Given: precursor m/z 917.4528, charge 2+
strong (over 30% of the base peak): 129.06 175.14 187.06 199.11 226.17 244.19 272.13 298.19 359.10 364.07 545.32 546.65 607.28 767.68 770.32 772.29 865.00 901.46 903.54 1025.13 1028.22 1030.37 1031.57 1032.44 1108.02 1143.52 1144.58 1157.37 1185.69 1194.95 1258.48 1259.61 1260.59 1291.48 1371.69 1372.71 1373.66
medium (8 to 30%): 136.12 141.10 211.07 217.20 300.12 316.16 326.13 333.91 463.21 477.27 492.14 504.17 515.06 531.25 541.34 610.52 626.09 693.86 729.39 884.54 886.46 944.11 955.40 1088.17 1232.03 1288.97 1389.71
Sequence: VSEFLDIEENIWSPR
Assignment confidence: 0.99
Could also be: none found
Mods: none | Calculated monoisotopic mass: 1832.8945 Da | Error: -1.9 ppm | Explained intensity: 38% | Backbone bonds with an ion: 12 of 14 | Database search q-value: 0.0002 | Measured neutral mass: 1832.891 Da
Annotated peaks:
175.14  y1
187.06  b2
272.13  y2
298.19  b3-H2O
316.16  b3
359.10  y3
463.21  b4
545.32  y4
772.29  y6
901.46  y7
1030.37  y8
1143.52  y9
1144.58  y9+i
1258.48  y10
1259.61  y10+i
1371.69  y11
1372.71  y11+i

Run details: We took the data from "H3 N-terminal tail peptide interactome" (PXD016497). The sample is from Xenopus laevis. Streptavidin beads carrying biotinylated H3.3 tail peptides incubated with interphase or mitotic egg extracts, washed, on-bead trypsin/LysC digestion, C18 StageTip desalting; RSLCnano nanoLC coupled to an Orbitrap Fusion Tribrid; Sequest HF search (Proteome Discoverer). Recorded for this sample: material: egg extract; extract: biotinylated H3.3 N-terminal tail peptide pull-down, streptavidin beads. Protease used: trypsin. Fragmented by HCD. The fragment scans are low resolution (about ±0.5 m/z).